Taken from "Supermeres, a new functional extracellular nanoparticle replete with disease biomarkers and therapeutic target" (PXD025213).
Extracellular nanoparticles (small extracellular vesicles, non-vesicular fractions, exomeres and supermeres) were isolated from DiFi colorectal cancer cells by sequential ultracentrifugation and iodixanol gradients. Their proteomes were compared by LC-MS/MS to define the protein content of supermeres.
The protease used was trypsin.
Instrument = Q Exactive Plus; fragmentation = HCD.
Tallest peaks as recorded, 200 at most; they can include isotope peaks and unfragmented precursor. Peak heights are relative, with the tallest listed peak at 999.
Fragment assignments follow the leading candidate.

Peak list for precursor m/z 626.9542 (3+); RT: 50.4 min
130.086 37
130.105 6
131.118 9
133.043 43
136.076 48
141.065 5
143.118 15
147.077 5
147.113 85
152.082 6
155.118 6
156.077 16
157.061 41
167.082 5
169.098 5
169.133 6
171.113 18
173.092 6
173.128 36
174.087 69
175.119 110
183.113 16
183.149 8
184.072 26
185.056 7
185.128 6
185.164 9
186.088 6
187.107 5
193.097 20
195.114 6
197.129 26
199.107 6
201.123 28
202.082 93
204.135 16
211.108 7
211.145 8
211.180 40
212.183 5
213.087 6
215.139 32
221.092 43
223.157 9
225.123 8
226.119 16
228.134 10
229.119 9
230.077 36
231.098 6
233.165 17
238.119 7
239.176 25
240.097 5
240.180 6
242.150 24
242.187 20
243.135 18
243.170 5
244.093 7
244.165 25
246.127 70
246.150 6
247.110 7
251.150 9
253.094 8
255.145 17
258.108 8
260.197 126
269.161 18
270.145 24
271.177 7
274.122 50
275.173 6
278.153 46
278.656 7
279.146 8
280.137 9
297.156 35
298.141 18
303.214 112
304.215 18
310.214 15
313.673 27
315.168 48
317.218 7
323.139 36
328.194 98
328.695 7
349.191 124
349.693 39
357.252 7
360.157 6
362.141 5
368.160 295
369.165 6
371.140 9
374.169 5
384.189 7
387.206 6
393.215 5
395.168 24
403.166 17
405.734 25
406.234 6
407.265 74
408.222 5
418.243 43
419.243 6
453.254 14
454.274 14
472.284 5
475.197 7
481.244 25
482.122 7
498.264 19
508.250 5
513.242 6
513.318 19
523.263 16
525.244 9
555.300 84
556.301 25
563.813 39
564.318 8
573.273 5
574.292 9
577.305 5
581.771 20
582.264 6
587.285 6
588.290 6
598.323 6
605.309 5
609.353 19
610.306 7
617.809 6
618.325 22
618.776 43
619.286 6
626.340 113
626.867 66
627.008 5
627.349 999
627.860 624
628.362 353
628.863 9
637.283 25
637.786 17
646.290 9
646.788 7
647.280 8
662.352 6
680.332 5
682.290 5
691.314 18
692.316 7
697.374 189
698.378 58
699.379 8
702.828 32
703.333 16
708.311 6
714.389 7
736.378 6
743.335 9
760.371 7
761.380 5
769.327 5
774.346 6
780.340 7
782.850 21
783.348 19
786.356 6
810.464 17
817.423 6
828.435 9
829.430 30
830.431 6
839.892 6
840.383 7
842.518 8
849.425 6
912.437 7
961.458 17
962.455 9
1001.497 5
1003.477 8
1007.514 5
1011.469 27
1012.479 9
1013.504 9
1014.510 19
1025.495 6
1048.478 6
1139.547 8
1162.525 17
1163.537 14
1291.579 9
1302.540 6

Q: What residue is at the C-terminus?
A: It is arginine (R).

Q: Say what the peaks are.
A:
| m/z | ion |
|---|---|
| 175.119 | y1 |
| 303.214 | y2 |
| 418.243 | y3 |
| 555.300 | y4 |
| 278.153 | y4++ |
| 313.673 | y5++ |
| 697.374 | y6 |
| 349.191 | y6++ |
| 810.464 | y7 |
| 405.734 | y7++ |
| 961.458 | y8 |
| 1048.478 | y9 |
| 1162.525 | y10 |
| 581.771 | y10++ |
| 1291.579 | y11 |
| 646.290 | y11++ |
| 702.828 | y12++ |
| 782.850 | y13++ |
| 202.082 | b2 |
| 315.168 | b3 |
| 475.197 | b4 |
| 637.283 | y11-H2O++ |
| 774.346 | y13-NH3++ |
| 184.072 | b2-H2O |
| 185.056 | b2-NH3 |
| 297.156 | b3-H2O |
| 298.141 | b3-NH3 |
| 174.087 | a2 |
| 387.206 | internal LC[Carbamidomethyl]I |
| 395.168 | internal AAHD |
| 403.166 | internal C[Carbamidomethyl]IE |
| 482.122 | internal ENSC[Trioxidation] |
| 133.043 | immonium C(cam) |
| 278.656 | y4++ isotope |
| 304.215 | y2 isotope |
| 349.693 | y6++ isotope |
| 406.234 | y7++ isotope |
| 419.243 | y3 isotope |
| 556.301 | y4 isotope |
| 637.786 | y11-H2O++ isotope |
| 646.788 | y11++ isotope |
| 698.378 | y6 isotope |
| 699.379 | y6 2nd isotope |
| 703.333 | y12++ isotope |
| 783.348 | y13++ isotope |
| 962.455 | y8 isotope |
| 1163.537 | y10 isotope |

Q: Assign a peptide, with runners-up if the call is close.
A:
- NSLC[Carbamidomethyl]IENSC[Trioxidation]IAAHDKR (prob. 90%)

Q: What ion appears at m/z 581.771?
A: For m/z 581.771, the assignment is y10++: the last 10 residues (NSCIAAHDKR), charge 2+.